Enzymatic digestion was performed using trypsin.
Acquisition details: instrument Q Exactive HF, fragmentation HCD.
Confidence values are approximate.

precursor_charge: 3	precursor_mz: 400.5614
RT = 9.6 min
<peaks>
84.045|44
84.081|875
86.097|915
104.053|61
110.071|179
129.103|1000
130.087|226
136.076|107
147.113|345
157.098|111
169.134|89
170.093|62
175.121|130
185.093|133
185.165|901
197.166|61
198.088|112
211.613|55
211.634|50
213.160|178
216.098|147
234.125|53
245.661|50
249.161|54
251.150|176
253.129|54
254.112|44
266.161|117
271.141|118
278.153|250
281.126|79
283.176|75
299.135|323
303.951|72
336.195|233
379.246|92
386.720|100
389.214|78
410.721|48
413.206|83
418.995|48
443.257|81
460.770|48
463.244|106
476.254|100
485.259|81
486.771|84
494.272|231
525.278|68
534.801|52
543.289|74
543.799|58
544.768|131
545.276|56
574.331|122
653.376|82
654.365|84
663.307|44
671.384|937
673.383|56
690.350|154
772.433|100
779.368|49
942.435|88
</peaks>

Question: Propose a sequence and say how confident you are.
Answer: LVGGTTPGKGGQK
ID confidence: 0.99
Alternatives: nothing close

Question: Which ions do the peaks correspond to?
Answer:
m/z 84.045: immonium Q-NH3
m/z 84.081: immonium K-NH3
m/z 86.097: immonium L/I
m/z 129.103: y1-H2O
m/z 130.087: y1-NH3
m/z 147.113: y1
m/z 157.098: int VG
m/z 185.165: a2
m/z 198.088: int GGT-H2O
m/z 213.160: b2
m/z 216.098: int GGT
m/z 283.176: int PGK
m/z 336.195: y7 2+
m/z 386.720: y8 2+
m/z 389.214: y4
m/z 485.259: y11-H2O 2+
m/z 525.278: int PGKGGQ
m/z 543.799: y12 2+
m/z 574.331: y6
m/z 671.384: y7
m/z 772.433: y8

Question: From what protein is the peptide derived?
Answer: Succinate--CoA ligase [ADP/GDP-forming] subunit alpha, mitochondrial (Suclg1, Q9WUM5), residues 82 to 94.